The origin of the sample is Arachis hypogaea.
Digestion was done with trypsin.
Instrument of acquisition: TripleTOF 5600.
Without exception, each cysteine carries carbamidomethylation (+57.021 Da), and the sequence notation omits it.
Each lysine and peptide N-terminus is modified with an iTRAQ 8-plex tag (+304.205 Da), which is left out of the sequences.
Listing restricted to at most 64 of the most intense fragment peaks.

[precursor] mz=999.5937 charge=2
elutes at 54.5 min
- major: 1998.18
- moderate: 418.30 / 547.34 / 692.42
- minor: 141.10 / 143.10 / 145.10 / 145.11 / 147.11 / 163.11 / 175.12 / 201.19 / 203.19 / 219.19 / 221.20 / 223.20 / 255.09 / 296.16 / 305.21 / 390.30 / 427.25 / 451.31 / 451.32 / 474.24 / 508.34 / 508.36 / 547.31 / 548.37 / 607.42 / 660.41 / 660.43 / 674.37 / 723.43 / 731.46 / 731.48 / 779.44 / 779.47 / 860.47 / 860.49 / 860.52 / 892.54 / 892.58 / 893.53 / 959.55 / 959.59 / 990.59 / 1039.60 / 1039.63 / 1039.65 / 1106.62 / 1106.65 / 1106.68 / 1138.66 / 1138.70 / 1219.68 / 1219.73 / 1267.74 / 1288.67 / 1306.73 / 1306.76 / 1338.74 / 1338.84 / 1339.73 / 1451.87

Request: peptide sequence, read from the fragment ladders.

The precursor's neutral mass is 1997.173 Da, given m/z 999.5937 and charge 2+.

Reading from the C-terminal end, the y series starts at water plus a proton (19.018):
y1 451.32: +432.30 = K(+304.21)
y2 508.34: +57.02 = G
y4 692.42: +184.08 = a mass that would fit P + S
y5 779.44: +87.02 = S
y6 892.54: +113.10 = L/I
y7 1039.60: +147.06 = F
y8 1138.66: +99.06 = V
y10 1338.74: +200.08 = a mass that would fit A + E
The whole peptide (MH+) lies 659.44 above the last y ion, matching a gap, not read here

b ions, from the N-terminus, starting at a proton (1.007):
b1 418.30: +417.29 = L/I with the terminal +304.21
b2 547.34: +129.04 = E
b3 660.43: +113.09 = L/I
b4 731.46: +71.03 = A
b5 860.49: +129.03 = E
b(n) 1106.65: +246.16 = a gap, not read here
b(n) 1219.73: +113.08 = L/I
b(n) 1306.76: +87.03 = S

So far the sequence reads LELAEVFLS(184.08 Da)GK, with masses in place of the unread parts. Leu and Ile weigh the same, so both are written L.

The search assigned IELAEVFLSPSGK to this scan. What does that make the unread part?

184.08: PS, 184.085 by calculation
Total: 1997.166 Da calculated, 1997.173 Da from the precursor.

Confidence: confident
Identified fragments: 451.32 y1, 508.34 y2, 692.42 y4, 779.44 y5, 892.54 y6, 1039.60 y7, 1138.66 y8, 1267.74 y9, 1338.74 y10, 1451.87 y11, 418.30 b1, 547.34 b2, 660.43 b3, 731.46 b4, 860.49 b5, 1106.65 b7, 1219.73 b8, 1306.76 b9, 390.30 a1, 990.59 parent-H2O^2, 1998.18 parent, 305.21 cleaved tag